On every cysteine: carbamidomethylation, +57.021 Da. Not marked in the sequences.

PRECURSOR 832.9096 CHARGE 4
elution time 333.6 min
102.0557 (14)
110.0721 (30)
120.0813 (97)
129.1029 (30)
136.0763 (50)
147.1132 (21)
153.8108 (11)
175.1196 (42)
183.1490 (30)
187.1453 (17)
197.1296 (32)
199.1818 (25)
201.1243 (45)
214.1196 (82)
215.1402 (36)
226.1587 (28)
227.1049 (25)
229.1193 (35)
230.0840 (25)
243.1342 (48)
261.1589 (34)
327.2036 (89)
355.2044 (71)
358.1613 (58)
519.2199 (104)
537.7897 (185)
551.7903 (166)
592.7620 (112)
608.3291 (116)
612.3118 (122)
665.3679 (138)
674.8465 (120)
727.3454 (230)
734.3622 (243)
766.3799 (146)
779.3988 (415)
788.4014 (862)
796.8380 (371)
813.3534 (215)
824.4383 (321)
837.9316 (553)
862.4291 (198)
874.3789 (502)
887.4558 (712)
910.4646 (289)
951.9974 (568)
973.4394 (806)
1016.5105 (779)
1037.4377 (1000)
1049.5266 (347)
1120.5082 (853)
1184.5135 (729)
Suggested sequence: GGVLLVSHDSHLLSCVVEEIFYM[Oxidation]DEQAHK (near certain, 99%)
Modified residues: oxidation on M23
Chemical formula: C146H226N38O47S2
Theoretical neutral mass: 3327.5904 Da
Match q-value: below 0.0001
From protein: ATP-binding cassette sub-family F member 1 (BN1205_010090, A0A0F7URF8)
Protein positions: 754-782
Organism: Toxoplasma gondii
Order not shown by the fragments: G1-V3, L5-H11, L13-C15, E25-Q26, A27-H28
Peak annotations: y1 at 147.1132 | y3 at 355.2044 | y5 at 612.3118 | y6 at 727.3454 | y7 at 874.3789 | y8 at 1037.4377 | y8^2 at 519.2199 | y9 at 1184.5135 | y9^2 at 592.7620 | b3 at 214.1196 | b4 at 327.2036 | b11^2 at 551.7903 | b12^2 at 608.3291 | b15^2 at 788.4014 | b16^2 at 837.9316 | b17^2 at 887.4558 | b18^2 at 951.9974 | b19^2 at 1016.5105 | y1-H2O at 129.1029 | y8-CH4SO at 973.4394 | y9-CH4SO at 1120.5082 | b15-H2O^2 at 779.3988 | LS internal at 201.1243 | EI-CO internal at 215.1402 | VE internal at 229.1193 | EI internal at 243.1342 | IF internal at 261.1589 | VEE internal at 358.1613 | imm E at 102.0557 | imm H at 110.0721 | imm F at 120.0813 | imm Y at 136.0763

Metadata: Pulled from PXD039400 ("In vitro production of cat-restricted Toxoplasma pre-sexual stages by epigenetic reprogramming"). Organisms in this study: Homo sapiens and Toxoplasma gondii RH. The sample: strain: RH AP2XII-1 mAID / AP2XI-2 mAID; material: infected human foreskin fibroblast cells; genotype: AP2XII-1 and AP2XI-2 conditional double knockdown (auxin-inducible degron); treatment: indole-3-acetic acid (AP2 depletion); time: 48 h; medium: DMEM with 10% fetal bovine serum. Digested with trypsin. Source instrument: Q Exactive HF.